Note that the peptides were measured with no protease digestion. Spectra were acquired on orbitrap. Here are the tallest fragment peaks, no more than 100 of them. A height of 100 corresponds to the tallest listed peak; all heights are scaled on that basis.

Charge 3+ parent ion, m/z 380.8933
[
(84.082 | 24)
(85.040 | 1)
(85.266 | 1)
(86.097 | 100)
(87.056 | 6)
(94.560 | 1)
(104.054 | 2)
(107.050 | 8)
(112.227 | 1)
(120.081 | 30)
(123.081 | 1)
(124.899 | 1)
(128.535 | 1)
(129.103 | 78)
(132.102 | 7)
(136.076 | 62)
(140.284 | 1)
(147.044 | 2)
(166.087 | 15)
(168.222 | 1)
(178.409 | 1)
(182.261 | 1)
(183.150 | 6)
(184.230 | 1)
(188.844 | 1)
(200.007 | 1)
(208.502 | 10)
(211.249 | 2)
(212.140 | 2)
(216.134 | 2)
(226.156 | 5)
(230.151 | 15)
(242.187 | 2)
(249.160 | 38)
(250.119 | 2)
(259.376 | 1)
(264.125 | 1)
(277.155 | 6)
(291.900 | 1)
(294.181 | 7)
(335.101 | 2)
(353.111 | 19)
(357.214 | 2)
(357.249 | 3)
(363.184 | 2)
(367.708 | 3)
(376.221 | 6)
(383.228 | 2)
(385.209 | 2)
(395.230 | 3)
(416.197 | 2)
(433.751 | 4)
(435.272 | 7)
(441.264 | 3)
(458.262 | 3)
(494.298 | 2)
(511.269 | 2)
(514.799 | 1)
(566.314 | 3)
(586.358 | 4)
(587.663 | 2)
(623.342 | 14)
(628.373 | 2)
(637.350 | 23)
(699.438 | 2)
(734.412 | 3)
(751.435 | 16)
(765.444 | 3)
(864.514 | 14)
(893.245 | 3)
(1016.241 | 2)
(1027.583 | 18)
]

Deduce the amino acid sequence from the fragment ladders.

The neutral mass calculated from the precursor m/z 380.8933 and charge 3+ is 1139.658 Da.

Reading the y ions from the C-terminus, with water plus a proton (19.018) as the start:
y1 166.087: +147.069 = F
y2 294.181: +128.094 = K
y3 395.230: +101.049 = T
y4 494.298: +99.068 = V
y5 623.342: +129.044 = E
y6 751.435: +128.093 = K
y7 864.514: +113.079 = L/I
y8 1027.583: +163.069 = Y
Step from the final y ion to the whole peptide (MH+): 113.08 = L/I

The matching sequence is LYLKEVTKF, which has a calculated mass of 1139.659 Da. The steps do not tell L from I, so the letters chosen there are not shown by the ladders.

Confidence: 99%
Assignments:
84.082,immonium K-NH3
86.097,immonium L/I
120.081,immonium F
136.076,immonium Y
166.087,y1
212.140,int(TK-H2O)
230.151,int(TK)
242.187,int(LK)
249.160,a2
277.155,b2
294.181,y2
357.214,int(KEV)
367.708,y6-NH3 2+
376.221,y6 2+
395.230,y3
458.262,int(KEVT)
494.298,y4
623.342,y5
734.412,y6-NH3
751.435,y6
864.514,y7
1027.583,y8
Likely also present: NYTKAMRLF, 3+, precursor 381.87. Ions: y3 435.272, y4 566.314, y5 637.350, y6 765.444